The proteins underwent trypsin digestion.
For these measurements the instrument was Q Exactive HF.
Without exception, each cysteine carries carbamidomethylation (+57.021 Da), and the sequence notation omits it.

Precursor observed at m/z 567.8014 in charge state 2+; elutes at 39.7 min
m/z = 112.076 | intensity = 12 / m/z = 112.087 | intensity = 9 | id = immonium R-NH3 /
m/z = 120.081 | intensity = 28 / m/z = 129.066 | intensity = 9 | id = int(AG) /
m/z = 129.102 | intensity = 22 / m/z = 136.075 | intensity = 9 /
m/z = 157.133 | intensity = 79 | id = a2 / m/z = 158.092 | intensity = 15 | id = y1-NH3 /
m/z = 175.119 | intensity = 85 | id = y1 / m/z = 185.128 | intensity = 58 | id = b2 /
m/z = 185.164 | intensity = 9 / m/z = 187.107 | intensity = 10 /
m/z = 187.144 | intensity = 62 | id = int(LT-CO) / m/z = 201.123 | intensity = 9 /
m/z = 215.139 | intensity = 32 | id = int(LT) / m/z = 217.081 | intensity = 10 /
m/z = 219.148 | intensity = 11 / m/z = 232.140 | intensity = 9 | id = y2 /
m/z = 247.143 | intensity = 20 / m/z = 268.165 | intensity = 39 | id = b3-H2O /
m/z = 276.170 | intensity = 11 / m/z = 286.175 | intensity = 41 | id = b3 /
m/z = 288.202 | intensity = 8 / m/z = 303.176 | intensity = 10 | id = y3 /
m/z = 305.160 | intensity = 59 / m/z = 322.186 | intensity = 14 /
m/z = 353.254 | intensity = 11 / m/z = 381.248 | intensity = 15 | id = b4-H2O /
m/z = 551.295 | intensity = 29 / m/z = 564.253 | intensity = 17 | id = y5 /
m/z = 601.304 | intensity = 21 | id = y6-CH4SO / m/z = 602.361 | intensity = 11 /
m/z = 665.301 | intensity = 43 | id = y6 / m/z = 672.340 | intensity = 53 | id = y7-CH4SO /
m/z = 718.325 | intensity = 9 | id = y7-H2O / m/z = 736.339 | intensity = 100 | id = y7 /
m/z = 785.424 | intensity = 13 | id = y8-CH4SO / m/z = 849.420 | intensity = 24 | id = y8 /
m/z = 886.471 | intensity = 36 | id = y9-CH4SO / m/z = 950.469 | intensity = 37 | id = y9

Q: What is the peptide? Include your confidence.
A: ALTIATNM(ox)AGR
Reliability: very high, 99%

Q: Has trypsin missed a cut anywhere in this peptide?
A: No missed sites.

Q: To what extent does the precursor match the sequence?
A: That is an error of +1.7 ppm, since the calculated m/z is 567.8004.

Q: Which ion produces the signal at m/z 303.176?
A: Assignment for m/z 303.176: y3, i.e. the last 3 residues (AGR), charge 1+.

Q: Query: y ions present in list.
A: y1, y2, y3, y5, y6, y7, y8 and y9.